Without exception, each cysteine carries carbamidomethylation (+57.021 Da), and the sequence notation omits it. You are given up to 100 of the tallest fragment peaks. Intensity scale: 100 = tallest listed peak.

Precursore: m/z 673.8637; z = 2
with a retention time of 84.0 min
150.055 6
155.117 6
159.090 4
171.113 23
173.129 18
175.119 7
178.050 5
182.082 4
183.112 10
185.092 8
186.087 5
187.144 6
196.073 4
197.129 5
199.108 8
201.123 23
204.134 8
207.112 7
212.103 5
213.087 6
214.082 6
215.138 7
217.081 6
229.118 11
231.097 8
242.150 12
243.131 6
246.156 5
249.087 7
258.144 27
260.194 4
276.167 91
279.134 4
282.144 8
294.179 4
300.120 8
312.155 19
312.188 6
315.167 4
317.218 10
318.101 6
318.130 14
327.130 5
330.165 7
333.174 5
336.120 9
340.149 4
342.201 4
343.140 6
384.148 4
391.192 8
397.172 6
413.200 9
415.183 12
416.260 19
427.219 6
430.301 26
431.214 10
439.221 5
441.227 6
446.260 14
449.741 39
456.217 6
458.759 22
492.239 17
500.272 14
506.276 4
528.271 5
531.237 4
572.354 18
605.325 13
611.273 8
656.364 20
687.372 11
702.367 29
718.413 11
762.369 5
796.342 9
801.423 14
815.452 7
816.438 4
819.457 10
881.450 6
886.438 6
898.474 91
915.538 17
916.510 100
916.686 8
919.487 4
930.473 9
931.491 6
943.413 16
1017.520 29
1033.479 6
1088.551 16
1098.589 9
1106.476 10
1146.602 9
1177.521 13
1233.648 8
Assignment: LSETPTLLTN[Deamidated]TR
Confidence: 0.99
Mods: deamidation on N10
Elemental formula: C57H99N15O22
Mass error: +2.9 ppm
Explained intensity: 35%
Organism: Aquifex aeolicus
Neutral mass: 1345.713 Da
Order not shown by the fragments: L1-S2
Annotation: 173.129 a2; 175.119 y1; 183.112 b2-H2O; 201.123 b2; 276.167 y2; 300.120 int(SET-H2O); 312.155 b3-H2O; 318.130 int(SET); 330.165 b3; 391.192 y3; 413.200 b4-H2O; 415.183 int(SETP); 431.214 b4; 458.759 y8++; 492.239 y4; 500.272 y9-H2O++; 528.271 b5; 605.325 y5; 718.413 y6; 819.457 y7; 916.510 y8; 1146.602 y10

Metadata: Source species: Aquifex aeolicus. The sample: strain: VF5; material: cells; medium: SME mineral medium with thiosulfate under H2/CO2; time: late exponential phase; extract: total protein extract (5% SDS), S-Trap digestion. Protease used: trypsin. Run on Q Exactive, fragmented with HCD.